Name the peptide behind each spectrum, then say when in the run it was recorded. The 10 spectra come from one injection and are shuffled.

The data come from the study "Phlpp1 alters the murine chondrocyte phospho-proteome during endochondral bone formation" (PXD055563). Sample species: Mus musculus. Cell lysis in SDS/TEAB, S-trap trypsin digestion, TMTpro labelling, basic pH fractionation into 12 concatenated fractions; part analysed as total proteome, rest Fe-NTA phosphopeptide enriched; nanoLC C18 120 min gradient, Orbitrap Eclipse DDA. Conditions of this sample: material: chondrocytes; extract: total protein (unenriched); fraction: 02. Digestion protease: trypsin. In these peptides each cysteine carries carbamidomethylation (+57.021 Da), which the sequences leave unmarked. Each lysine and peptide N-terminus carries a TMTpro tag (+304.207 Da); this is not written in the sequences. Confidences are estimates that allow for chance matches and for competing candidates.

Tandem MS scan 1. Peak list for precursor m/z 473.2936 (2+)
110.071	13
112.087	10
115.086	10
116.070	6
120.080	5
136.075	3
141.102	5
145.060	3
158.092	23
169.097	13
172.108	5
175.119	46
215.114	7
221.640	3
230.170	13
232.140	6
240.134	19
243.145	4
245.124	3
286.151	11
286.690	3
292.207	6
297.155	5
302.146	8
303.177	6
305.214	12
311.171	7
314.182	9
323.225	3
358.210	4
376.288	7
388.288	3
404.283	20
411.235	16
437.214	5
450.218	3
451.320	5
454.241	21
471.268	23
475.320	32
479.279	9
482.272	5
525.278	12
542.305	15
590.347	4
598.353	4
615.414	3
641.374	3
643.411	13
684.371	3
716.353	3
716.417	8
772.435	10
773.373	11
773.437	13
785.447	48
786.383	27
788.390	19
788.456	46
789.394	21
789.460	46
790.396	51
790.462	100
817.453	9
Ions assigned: 112.087: imm R-NH3 | 158.092: y1-NH3+ | 175.119: y1+ | 215.114: y2-NH3+ | 232.140: y2+ | 240.134: internal APA | 286.151: y3-NH3+ | 297.155: internal PAAG | 303.177: y3+ | 305.214: intact tag | 311.171: internal APAA | 376.288: a1+ | 404.283: b1+ | 454.241: y5-NH3+ | 471.268: y5+ | 475.320: b2+ | 525.278: y6-NH3+ | 542.305: y6+ | 615.414: a4+ | 643.411: b4+
Plausible peptides:
1) VAPAAGR 98%
tR = 31.9 min

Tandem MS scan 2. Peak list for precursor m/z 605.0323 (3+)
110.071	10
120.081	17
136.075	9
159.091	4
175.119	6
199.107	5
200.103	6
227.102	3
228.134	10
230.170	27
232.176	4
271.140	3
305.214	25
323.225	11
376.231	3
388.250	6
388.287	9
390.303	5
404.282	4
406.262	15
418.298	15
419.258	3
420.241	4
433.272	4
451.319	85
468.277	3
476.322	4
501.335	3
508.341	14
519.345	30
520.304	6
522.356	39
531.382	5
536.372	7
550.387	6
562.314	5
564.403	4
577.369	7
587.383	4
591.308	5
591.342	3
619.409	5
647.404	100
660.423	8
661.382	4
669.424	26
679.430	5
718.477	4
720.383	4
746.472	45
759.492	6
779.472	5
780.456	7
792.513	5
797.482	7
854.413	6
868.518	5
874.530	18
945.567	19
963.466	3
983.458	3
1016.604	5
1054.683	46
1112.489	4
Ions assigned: 120.081: imm F | 200.103: internal QA | 228.134: internal QV | 271.140: internal QAA | 305.214: intact tag | 406.262: b1+ | 451.319: y1+ | 501.335: b2-H2O+ | 519.345: b2+ | 522.356: y2+ | 619.409: a3+ | 647.404: b3+ | 669.424: y3+ | 718.477: a4+ | 746.472: b4+ | 779.472: y4-H2O+ | 780.456: y4-NH3+ | 797.482: y4+ | 868.518: y5+ | 874.530: b5+ | 945.567: b6+ | 1016.604: b7+
Plausible peptides:
1) TLQVQAAQFAK 99%
tR = 82.0 min

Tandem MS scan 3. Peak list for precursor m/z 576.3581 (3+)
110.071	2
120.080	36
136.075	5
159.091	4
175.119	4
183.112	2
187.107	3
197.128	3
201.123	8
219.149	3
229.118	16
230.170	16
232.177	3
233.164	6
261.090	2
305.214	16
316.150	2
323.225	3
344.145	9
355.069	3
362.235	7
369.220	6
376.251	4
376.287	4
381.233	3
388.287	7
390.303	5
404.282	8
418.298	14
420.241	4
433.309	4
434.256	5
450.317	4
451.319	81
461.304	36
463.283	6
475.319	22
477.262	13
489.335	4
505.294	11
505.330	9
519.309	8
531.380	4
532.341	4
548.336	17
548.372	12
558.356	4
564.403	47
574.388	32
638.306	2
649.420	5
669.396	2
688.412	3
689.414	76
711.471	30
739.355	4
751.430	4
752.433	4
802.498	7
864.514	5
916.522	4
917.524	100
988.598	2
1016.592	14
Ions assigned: 120.080: imm F | 201.123: internal ID-CO | 229.118: internal ID | 305.214: intact tag | 344.145: internal DLD | 362.235: b1+ | 433.309: a2+ | 451.319: y1+ | 461.304: b2+ | 463.283: y5++ | 564.403: y2+ | 574.388: b3+ | 689.414: b4+ | 711.471: y3+ | 802.498: b5+ | 917.524: b6+ | 988.598: a7+ | 1016.592: b7+
Plausible peptides:
1) GVIDLDVFLK 99%
tR = 122.0 min

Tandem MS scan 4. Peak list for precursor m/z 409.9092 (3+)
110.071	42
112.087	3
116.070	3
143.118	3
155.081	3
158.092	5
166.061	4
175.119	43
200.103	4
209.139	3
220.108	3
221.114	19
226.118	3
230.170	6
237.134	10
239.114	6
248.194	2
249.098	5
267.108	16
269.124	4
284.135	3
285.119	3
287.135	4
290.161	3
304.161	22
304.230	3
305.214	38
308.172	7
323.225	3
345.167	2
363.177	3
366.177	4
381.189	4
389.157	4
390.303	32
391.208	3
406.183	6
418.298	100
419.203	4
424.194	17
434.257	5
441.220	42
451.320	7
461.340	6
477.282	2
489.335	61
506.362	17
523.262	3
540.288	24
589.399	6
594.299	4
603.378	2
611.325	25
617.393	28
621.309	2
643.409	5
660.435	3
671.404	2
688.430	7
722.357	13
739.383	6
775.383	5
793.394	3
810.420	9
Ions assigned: 110.071: imm H | 112.087: imm R-NH3 | 158.092: y1-NH3+ | 175.119: y1+ | 200.103: internal AQ | 209.139: internal VH-CO | 221.114: y3++ | 237.134: internal VH | 239.114: internal HE-CO | 249.098: internal HE-H2O | 267.108: internal HE | 287.135: y2-NH3+ | 304.161: y2+ | 305.214: intact tag | 308.172: internal AVH | 366.177: internal VHE | 390.303: a1+ | 418.298: b1+ | 424.194: y3-NH3+ | 441.220: y3+ | 461.340: a2+ | 489.335: b2+ | 523.262: y4-NH3+ | 540.288: y4+ | 589.399: a3+ | 594.299: y5-NH3+ | 611.325: y5+ | 617.393: b3+ | 660.435: a4+ | 671.404: b4-NH3+ | 688.430: b4+ | 722.357: y6-NH3+ | 739.383: y6+ | 793.394: y7-NH3+ | 810.420: y7+
Plausible peptides:
1) LAQAVHER 99%
tR = 40.6 min

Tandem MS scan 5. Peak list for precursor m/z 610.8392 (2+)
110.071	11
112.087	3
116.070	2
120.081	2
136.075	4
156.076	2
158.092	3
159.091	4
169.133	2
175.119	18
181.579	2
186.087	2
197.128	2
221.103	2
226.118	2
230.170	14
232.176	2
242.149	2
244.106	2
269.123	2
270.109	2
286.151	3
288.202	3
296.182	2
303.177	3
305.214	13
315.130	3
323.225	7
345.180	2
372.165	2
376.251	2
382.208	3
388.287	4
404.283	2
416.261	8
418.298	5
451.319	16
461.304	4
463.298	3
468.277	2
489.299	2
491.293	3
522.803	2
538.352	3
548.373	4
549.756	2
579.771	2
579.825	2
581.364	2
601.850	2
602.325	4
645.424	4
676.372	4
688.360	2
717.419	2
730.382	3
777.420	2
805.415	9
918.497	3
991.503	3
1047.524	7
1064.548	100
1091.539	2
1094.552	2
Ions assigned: 112.087: imm R-NH3 | 158.092: y1-NH3+ | 159.091: imm W | 175.119: y1+ | 286.151: y2-NH3+ | 303.177: y2+ | 305.214: intact tag | 315.130: internal QGE | 416.261: y3+ | 463.298: a1+ | 491.293: b1+ | 602.325: y5+ | 676.372: b3+ | 730.382: y6+ | 777.420: a4+ | 805.415: b4+ | 918.497: b5+
Plausible peptides:
1) WQGELQR 99%
tR = 59.5 min

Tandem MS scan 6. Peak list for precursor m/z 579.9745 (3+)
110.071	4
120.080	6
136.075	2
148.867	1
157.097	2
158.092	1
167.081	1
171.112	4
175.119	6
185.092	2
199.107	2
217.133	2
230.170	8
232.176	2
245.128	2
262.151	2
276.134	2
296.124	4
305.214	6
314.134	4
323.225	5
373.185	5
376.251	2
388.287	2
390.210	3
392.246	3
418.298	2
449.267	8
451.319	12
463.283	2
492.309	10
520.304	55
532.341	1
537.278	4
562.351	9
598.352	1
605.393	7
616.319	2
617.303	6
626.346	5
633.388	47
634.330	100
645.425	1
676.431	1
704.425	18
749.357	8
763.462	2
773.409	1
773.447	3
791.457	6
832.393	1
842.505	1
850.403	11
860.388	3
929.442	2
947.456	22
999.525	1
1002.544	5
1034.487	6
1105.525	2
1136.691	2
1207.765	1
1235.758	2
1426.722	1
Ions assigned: 120.080: imm F | 157.097: internal SP-CO | 158.092: y1-NH3+ | 167.081: internal SP-H2O | 171.112: internal PT-CO | 175.119: y1+ | 185.092: internal SP | 199.107: internal PT | 217.133: internal PF-CO | 245.128: internal PF | 262.151: y2+ | 276.134: internal FQ | 296.124: internal PTD-H2O | 305.214: intact tag | 314.134: internal PTD | 373.185: y3-NH3+ | 390.210: y3+ | 392.246: b1+ | 449.267: b2+ | 492.309: a3+ | 520.304: b3+ | 537.278: y4+ | 605.393: a4+ | 616.319: y5-H2O+ | 617.303: y5-NH3+ | 633.388: b4+ | 634.330: y5+ | 676.431: a5+ | 704.425: b5+ | 749.357: y6+ | 763.462: a6+ | 773.447: b6-H2O+ | 791.457: b6+ | 832.393: y7-H2O+ | 850.403: y7+ | 929.442: y8-H2O+ | 947.456: y8+ | 1034.487: y9+ | 1105.525: y10+
Plausible peptides:
1) SGALASPTDPFQSR 99%
tR = 73.6 min

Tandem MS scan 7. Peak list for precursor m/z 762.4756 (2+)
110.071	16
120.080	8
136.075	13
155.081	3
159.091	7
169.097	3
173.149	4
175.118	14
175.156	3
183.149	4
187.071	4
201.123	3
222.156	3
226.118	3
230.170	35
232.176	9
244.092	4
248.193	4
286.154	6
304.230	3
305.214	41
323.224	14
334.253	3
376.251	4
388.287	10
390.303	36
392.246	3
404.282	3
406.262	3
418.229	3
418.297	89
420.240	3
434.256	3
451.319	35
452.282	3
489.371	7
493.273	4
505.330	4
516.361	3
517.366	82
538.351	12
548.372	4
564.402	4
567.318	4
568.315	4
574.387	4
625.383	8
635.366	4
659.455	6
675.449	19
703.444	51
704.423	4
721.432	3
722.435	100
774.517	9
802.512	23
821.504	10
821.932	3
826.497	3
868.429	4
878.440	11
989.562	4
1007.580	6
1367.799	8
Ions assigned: 159.091: imm W | 286.154: internal VW | 305.214: intact tag | 390.303: a1+ | 418.297: b1+ | 451.319: y1+ | 489.371: a2+ | 517.366: b2+ | 538.351: y2+ | 625.383: y3+ | 675.449: a3+ | 703.444: b3+ | 704.423: y4-H2O+ | 722.435: y4+ | 774.517: a4+ | 802.512: b4+ | 821.504: y5+ | 1007.580: y6+
Plausible peptides:
1) LVWVPSSK 99%
tR = 95.0 min

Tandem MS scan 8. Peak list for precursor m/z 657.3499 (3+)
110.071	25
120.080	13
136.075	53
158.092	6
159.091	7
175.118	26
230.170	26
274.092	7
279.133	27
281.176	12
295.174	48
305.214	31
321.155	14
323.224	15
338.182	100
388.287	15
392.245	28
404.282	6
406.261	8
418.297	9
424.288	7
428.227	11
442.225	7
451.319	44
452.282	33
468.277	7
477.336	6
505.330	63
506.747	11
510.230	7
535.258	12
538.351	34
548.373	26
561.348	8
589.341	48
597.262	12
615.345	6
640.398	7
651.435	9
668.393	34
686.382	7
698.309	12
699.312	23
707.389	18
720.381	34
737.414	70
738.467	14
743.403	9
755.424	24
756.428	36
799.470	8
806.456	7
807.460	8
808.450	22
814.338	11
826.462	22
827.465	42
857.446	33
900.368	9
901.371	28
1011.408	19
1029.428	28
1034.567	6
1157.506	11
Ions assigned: 110.071: imm H | 120.080: imm F | 136.075: imm Y | 295.174: b2++ | 305.214: intact tag | 424.288: a1+ | 442.225: b4++ | 451.319: y1+ | 452.282: b1+ | 506.747: b5++ | 535.258: b6++ | 538.351: y2+ | 561.348: a2+ | 589.341: b2+ | 651.435: y3+ | 720.381: b3+ | 738.467: y4+
Plausible peptides:
1) FHMYEGYSLSK 99%
tR = 79.9 min

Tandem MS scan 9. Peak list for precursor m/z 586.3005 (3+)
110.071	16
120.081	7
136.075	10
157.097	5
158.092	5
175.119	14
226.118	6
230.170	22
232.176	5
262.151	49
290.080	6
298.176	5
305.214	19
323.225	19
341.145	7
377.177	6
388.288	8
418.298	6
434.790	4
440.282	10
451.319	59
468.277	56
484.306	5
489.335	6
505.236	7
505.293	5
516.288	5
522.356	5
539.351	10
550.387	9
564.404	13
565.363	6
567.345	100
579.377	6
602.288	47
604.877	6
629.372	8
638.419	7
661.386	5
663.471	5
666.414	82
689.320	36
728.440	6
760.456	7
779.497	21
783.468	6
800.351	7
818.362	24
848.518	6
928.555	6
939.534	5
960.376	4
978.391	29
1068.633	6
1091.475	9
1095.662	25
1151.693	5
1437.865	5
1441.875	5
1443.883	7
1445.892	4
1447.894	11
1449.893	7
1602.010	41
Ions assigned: 136.075: imm Y | 158.092: y1-NH3+ | 175.119: y1+ | 226.118: internal PQ | 262.151: y2+ | 290.080: internal CE | 305.214: intact tag | 341.145: internal PQD | 377.177: y3+ | 440.282: a1+ | 468.277: b1+ | 505.236: y4+ | 539.351: a2+ | 567.345: b2+ | 602.288: y5+ | 638.419: a3+ | 666.414: b3+ | 689.320: y6+ | 779.497: b4+ | 800.351: y7-H2O+ | 818.362: y7+ | 939.534: b5+ | 960.376: y8-H2O+ | 978.391: y8+ | 1091.475: y9+
Plausible peptides:
1) YVVLCESPQDSR 99%
tR = 70.5 min

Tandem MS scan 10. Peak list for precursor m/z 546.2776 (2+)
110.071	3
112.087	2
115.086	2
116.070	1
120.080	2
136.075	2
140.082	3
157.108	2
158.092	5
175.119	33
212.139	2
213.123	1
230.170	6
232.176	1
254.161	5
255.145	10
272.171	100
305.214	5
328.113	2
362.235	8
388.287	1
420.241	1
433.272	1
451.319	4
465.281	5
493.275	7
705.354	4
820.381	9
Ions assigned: 112.087: imm R-NH3 | 157.108: y1-H2O+ | 158.092: y1-NH3+ | 175.119: y1+ | 254.161: y2-H2O+ | 255.145: y2-NH3+ | 272.171: y2+ | 305.214: intact tag | 328.113: internal PDD | 362.235: b1+ | 465.281: a2+ | 493.275: b2+ | 705.354: b4+ | 820.381: b5+
Plausible peptides:
1) GMPDDPR 98%
tR = 38.0 min